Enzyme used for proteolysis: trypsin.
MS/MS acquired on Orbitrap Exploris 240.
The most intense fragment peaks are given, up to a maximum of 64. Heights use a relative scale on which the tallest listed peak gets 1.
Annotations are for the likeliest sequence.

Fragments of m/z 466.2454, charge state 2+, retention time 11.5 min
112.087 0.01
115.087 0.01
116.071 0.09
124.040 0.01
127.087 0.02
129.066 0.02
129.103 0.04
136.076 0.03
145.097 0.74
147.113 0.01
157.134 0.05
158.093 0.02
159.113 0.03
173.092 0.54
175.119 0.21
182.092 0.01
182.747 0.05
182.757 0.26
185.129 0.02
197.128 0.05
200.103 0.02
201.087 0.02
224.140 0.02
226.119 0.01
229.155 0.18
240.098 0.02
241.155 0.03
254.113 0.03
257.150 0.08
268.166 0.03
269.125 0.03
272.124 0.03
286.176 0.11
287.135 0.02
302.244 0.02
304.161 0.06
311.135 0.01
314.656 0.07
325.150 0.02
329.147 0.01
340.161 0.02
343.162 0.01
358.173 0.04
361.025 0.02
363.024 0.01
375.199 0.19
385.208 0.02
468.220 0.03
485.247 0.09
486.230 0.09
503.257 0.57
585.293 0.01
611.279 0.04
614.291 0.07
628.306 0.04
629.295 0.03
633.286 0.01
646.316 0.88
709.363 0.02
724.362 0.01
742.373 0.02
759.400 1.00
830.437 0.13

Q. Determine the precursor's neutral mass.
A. 930.476 Da, from (m/z − 1.00728) × 2.

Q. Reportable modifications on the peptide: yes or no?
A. Yes. To report: methylation on E4.

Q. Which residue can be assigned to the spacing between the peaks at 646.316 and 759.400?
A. Observed difference: 113.084. Matching residue: leucine or isoleucine (L/I). Residue mass: 113.084.

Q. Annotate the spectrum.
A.
  112.087 imm R-NH3
  145.097 a2
  157.134 AL-CO internal
  158.093 y1-NH3
  173.092 b2
  175.119 y1
  185.129 AL internal
  200.103 QA internal
  201.087 AE internal
  229.155 LE(me)-CO internal
  254.113 E(me)Q-H2O internal
  257.150 LE(me) internal
  268.166 b3-H2O
  272.124 E(me)Q internal
  286.176 b3
  287.135 y2-NH3
  304.161 y2
  311.135 QAE-H2O internal
  314.656 y5-H2O++
  325.150 E(me)QA-H2O internal
  329.147 QAE internal
  343.162 E(me)QA internal
  358.173 y3-NH3
  375.199 y3
  385.208 LE(me)Q internal
  485.247 y4-H2O
  486.230 y4-NH3
  503.257 y4
  628.306 y5-H2O
  629.295 y5-NH3
  646.316 y5
  742.373 y6-NH3
  759.400 y6
  830.437 y7

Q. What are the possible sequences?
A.
* TALE(me)QAER (confidence 0.90)

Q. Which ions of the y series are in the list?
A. y1, y2, y3, y4, y5, y6 and y7.

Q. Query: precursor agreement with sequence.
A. Computed m/z 466.2458, giving -0.9 ppm error.

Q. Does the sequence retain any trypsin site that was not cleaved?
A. No, none.

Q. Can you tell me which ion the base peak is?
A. m/z 759.400 is labelled y6, which refers to the last 6 residues (LEQAER), charge 1+.